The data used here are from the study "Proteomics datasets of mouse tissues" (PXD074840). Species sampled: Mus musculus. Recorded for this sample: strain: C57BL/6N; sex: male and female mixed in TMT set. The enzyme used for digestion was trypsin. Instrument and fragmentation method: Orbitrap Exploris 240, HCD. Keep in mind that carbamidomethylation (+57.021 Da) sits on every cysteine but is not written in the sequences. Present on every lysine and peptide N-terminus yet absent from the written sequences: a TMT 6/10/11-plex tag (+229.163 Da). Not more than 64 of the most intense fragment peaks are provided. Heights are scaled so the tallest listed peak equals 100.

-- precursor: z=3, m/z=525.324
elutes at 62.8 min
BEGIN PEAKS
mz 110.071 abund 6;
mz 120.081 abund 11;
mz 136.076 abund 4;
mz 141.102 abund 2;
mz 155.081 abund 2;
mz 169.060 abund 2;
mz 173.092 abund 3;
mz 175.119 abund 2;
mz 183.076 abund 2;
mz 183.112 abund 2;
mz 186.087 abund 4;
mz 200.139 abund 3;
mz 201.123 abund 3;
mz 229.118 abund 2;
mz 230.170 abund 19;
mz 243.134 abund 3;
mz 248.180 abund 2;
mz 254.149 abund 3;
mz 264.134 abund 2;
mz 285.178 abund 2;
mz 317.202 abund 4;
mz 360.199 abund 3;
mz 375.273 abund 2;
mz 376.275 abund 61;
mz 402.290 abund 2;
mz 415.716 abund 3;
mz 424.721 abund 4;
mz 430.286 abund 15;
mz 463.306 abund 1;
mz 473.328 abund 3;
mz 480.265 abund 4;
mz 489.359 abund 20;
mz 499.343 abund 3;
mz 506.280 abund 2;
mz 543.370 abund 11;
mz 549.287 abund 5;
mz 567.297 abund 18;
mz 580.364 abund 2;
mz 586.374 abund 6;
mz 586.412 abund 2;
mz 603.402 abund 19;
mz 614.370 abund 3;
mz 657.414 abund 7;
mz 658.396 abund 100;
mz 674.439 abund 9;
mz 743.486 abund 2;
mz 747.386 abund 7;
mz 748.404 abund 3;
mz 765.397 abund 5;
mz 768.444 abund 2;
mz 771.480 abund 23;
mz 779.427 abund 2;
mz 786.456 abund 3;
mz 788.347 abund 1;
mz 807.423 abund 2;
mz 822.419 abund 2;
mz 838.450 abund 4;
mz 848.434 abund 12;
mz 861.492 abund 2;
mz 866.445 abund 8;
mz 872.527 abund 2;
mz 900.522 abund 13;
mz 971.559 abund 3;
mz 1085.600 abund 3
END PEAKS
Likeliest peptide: SLLDLEANIK [firm, 99%]
Formula: C65[13C]8H126N14[15N]2O21; Theoretical neutral mass: 1572.9493 Da; Intensity explained: 69%; Cleavages seen: 9 of 9; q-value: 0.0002; Taxon: Mus musculus; Neutral mass: 1572.950 Da; Order not shown by the fragments: none
Peak annotations:
- b4, 658.396
- y1, 376.275
- b5, 771.480
- y2, 489.359
- cleaved tag, 230.170
- y3, 603.402
- b2, 430.286
- b6, 900.522
- b3, 543.370
- y4, 674.439
- y4-17, 657.414
- y3-17, 586.374
- b1, 317.202
- int(AN), 186.087
- int(LD-28), 201.123
- b7, 971.559
- int(LE), 243.134
- y5-17, 786.456
- b8, 1085.600
- a6, 872.527
- a2, 402.290
- int(LD), 229.118
- a5, 743.486